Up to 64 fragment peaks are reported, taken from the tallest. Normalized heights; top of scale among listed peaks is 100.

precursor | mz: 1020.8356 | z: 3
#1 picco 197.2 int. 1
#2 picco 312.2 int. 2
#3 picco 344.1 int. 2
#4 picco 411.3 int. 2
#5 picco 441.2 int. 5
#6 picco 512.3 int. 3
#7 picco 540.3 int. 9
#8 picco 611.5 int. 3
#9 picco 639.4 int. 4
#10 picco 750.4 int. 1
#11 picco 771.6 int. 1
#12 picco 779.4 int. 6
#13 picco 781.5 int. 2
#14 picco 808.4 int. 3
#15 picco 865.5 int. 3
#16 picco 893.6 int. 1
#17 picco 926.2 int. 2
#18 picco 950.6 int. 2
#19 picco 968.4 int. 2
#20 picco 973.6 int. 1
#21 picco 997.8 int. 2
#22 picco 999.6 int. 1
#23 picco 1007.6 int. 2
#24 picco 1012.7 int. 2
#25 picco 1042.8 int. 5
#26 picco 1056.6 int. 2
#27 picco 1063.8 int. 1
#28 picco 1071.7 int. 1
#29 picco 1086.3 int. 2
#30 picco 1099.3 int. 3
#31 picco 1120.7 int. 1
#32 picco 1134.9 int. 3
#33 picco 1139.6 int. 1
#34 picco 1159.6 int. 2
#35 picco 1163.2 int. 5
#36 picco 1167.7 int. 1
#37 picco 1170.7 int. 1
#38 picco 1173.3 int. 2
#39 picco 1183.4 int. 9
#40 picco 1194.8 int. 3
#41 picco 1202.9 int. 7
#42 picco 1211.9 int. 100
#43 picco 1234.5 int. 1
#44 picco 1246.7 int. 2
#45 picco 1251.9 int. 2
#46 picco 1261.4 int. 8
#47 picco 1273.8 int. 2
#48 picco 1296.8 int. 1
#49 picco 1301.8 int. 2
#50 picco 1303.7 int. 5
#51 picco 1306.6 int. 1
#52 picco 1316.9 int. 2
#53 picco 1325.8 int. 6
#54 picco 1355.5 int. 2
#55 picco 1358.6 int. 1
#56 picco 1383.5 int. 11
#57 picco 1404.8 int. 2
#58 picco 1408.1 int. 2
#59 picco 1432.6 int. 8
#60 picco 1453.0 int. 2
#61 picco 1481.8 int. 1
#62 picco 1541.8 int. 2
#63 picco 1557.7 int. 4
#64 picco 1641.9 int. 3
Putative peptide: VPVDEVPGAIANLIDSFAAERDE(+57.02)GESFR (15%) or VPVDEVPGAIANLIDSFAAERDEGE(+57.02)SFR (15%) or VPVDEVPGAIANLIDSFAAERD(+57.02)EGESFR (5%)
Annotation (first sequence): 781.5 is y6, 1557.7 is y13, 779.4 is y13²⁺, 1042.8 is y18²⁺, 1099.3 is y19²⁺, 1134.9 is y20²⁺, 1163.2 is y21²⁺, 1211.9 is y22²⁺, 808.4 is y22³⁺, 1261.4 is y23²⁺, 1325.8 is y24²⁺, 1383.5 is y25²⁺, 540.3 is b5, 639.4 is b6, 512.3 is a5

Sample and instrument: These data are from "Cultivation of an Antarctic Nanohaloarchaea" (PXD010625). Recorded for this sample: run type: fraction series; organism: Candidatus Nanohaloarchaeum antarcticus with Halorubrum lacusprofundi (enrichment co-culture); material: cells (whole cell protein extract); extract: SDS-PAGE gel slice, in-gel trypsin digest; fraction: gel slice 52-95 kDa. The proteins had been digested by trypsin. The peptides were measured on Orbitrap Fusion Lumos. Fragments were measured at unit resolution, so match them within 0.5 m/z.